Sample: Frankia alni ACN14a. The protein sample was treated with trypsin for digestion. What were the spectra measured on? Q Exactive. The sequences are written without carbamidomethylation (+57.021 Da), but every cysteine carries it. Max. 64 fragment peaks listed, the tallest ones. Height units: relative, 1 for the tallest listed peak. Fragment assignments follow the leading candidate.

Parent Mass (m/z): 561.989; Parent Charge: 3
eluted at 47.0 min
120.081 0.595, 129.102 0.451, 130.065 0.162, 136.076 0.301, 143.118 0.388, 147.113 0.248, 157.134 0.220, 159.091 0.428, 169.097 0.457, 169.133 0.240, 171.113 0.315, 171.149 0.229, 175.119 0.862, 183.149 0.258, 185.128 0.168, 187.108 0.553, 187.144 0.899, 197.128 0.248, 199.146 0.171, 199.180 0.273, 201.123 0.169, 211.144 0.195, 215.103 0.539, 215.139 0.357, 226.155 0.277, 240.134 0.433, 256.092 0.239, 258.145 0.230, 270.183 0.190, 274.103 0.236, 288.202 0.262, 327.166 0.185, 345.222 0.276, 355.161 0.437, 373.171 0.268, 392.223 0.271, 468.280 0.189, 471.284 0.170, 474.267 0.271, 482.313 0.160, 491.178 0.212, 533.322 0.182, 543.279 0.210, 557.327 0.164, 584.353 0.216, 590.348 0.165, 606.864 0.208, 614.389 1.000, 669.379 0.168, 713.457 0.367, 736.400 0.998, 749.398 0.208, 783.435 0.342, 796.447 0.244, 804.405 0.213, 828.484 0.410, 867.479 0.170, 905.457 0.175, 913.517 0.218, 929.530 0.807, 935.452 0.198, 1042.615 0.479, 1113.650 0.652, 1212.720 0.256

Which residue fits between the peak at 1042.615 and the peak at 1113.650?
A residue mass of 71.037, that of alanine (A), matches the observed gap of 71.035.

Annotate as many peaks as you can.
y(1)-18: 129.102
y(1): 147.113
a(2): 187.108
b(2): 215.103
DGT-18 internal: 256.092
y(2)-18: 258.145
VVA internal: 270.183
DGT internal: 274.103
b(4)-18: 355.161
b(4): 373.171
PKLE internal: 468.280
y(10)^2+: 557.327
y(11)^2+: 606.864
y(5): 614.389
y(6): 713.457
y(7): 828.484
y(8): 929.530
y(9): 1042.615
y(10): 1113.650
y(11): 1212.720

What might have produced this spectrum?
  VDGTVVALTDVPKLEK	0.99

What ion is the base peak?
The signal at m/z 614.389 corresponds to y(5), namely the last 5 residues (PKLEK), charge 1+.